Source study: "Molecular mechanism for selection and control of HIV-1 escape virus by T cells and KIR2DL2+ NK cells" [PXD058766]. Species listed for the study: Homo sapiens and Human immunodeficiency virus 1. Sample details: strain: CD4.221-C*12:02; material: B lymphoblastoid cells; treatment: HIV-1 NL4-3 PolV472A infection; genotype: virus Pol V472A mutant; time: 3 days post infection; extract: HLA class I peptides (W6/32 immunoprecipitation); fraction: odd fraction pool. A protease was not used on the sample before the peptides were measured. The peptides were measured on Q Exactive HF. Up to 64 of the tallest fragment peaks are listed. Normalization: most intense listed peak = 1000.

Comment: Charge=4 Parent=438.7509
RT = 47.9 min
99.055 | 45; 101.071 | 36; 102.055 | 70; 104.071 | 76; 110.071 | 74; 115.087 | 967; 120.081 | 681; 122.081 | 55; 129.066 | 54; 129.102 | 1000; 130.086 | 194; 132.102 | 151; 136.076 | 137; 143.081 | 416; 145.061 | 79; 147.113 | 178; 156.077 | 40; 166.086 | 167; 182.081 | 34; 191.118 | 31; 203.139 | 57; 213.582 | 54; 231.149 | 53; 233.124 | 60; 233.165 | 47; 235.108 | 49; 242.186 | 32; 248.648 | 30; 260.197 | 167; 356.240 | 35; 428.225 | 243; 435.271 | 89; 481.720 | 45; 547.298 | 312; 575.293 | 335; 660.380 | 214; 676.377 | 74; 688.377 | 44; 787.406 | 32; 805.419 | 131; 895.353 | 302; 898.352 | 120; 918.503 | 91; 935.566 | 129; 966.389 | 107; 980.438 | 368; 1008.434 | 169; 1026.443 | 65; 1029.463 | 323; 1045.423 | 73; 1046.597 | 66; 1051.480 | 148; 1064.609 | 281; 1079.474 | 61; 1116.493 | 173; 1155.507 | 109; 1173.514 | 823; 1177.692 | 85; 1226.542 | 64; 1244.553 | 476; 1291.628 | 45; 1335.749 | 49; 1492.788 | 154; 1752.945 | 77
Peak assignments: 147.113 y1, 260.197 y2, 935.566 y7, 1064.609 y8, 1177.692 y9, 428.225 b4, 575.293 b5, 688.377 b6, 1492.788 b12, 130.086 y1-NH3, 242.186 y2-H2O, 1046.597 y8-H2O, 129.102 a2, 547.298 a5, 660.380 a6, 102.055 imm(E), 120.081 imm(F), 136.076 imm(Y)
Top candidate: GVRDFIEKRYVELK (confidence 0.90)
Chemical formula: C80H130N22O22
Matched intensity: 39%
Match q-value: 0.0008
Organism: Homo sapiens
Measured neutral mass: 1750.974 Da
Residues the ladder does not order: G1-D4, K8-E12